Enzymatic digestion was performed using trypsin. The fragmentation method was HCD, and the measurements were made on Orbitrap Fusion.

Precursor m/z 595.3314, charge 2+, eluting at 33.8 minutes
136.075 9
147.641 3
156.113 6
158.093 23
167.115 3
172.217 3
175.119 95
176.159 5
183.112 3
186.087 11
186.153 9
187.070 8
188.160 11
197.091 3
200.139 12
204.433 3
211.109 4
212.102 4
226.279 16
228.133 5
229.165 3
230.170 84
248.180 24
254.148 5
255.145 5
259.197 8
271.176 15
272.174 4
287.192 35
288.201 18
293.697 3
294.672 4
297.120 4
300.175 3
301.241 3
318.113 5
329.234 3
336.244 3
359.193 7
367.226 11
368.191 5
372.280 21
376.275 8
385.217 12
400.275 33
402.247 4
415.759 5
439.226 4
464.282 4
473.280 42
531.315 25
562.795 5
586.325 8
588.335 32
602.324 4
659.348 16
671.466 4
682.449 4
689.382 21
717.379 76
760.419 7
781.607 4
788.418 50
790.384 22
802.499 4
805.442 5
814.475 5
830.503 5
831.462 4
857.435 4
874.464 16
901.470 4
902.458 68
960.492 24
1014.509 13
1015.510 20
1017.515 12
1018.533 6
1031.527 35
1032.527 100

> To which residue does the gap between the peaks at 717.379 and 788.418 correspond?
Observed difference: 71.039. Matching residue: alanine (A). Residue mass: 71.037.

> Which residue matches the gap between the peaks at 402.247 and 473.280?
The two peaks differ by 71.033; this matches alanine (A), residue mass 71.037.

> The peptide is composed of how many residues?
A total of 9 residues.

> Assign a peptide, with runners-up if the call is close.
[TMT6plex]-GLMGEANIR
Certainty: 0.99

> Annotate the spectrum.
{"158.093": "y1-NH3+", "175.119": "y1+", "186.087": "internal AN", "187.070": "internal GE", "200.139": "internal NI-CO", "228.133": "internal NI", "230.170": "tag ion", "259.197": "a1+", "271.176": "y2-NH3+", "287.192": "b1+", "288.201": "y2+", "318.113": "internal MGE", "372.280": "a2+", "385.217": "y3-NH3+", "400.275": "b2+", "402.247": "y3+", "473.280": "y4+", "531.315": "b3+", "586.325": "p-H2O++", "588.335": "b4+", "602.324": "y5+", "659.348": "y6+", "689.382": "a5+", "717.379": "b5+", "760.419": "a6+", "788.418": "b6+", "790.384": "y7+", "874.464": "a7+", "902.458": "b7+"}

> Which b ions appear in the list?
b1, b2, b3, b4, b5, b6 and b7.

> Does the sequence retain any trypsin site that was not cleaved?
None.

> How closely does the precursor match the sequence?
By calculation the m/z is 595.3317, which means an error of -0.4 ppm.

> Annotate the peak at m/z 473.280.
m/z 473.280 = y4+; the last 4 residues (ANIR), charge 1+.